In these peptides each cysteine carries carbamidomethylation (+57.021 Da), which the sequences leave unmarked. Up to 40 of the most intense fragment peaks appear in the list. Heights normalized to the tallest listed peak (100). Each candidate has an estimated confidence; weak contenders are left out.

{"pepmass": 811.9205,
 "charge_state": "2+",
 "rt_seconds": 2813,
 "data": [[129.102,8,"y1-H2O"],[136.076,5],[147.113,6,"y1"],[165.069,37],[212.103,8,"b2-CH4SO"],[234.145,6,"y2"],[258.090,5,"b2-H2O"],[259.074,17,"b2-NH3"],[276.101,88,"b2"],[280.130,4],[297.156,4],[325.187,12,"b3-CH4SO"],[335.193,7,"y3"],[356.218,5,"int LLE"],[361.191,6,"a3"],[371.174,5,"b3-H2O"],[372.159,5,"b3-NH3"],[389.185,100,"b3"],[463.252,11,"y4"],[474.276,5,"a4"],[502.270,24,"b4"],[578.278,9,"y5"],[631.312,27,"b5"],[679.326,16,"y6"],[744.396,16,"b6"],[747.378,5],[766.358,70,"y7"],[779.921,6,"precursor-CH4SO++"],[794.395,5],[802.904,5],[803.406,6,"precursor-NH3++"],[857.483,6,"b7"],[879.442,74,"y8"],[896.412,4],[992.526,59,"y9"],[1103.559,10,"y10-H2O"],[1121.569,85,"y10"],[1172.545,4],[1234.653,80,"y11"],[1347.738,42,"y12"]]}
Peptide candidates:
1) M[Oxidation]QLLEIISTDQTSK - near certain, 99%
Mods: oxidation on M1 | Molecular formula: C68H119N17O26S | Calculated monoisotopic mass: 1621.8233 Da | Matched intensity: 92% | Cleavages seen: 12 of 13 | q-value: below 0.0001 | Observed mass: 1621.826 Da

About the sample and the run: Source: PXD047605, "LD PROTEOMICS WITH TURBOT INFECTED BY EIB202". Sampled organism(s): Scophthalmus maximus. The sample: material: liver lipid droplets; time: 48 hours post-injection; treatment: PBS injection (control). Digestion was done with trypsin. Fragment spectra were generated by HCD and measured on Q Exactive HF.